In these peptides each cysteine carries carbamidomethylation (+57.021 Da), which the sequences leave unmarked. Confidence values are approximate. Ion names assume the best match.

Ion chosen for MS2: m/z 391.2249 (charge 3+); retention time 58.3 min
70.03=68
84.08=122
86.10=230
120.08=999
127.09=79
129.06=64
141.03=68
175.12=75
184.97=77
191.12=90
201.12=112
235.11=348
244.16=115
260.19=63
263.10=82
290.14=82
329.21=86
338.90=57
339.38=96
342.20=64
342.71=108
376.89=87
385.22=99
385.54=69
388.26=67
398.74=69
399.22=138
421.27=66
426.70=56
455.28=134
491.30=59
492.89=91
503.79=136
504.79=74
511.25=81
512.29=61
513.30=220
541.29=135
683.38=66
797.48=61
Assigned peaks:
y1: 175.12
y4: 512.29
y5: 683.38
y5(2+): 342.20
y6(2+): 398.74
y7(2+): 455.28
b2: 263.10
y8-H2O(2+): 503.79
a2: 235.11
precursor-H2O(3+): 385.22
precursor-NH3(3+): 385.54
L/I immonium: 86.10
F immonium: 120.08
Potential peptides:
- FDILK(carb)IHSR (probable)
Theoretical neutral mass: 1170.6509 Da | Precursor error: +1.6 ppm | Intensity explained: 50% | Protein match: 26S protease regulatory subunit 8-A-like protein (L484_025637, W9RJE4) | Measured neutral mass: 1170.653 Da | Order taken from the database: F1-D2, I6-S8

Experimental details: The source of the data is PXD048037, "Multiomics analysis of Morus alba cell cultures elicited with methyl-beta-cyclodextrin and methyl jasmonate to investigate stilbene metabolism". Species sampled: Morus alba. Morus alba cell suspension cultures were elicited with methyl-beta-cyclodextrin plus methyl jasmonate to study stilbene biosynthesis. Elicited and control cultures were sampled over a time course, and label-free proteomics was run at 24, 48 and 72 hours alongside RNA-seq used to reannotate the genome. Protease used: trypsin. Spectra from 6550 iFunnel Q-TOF LC/MS, fragmentation method CID.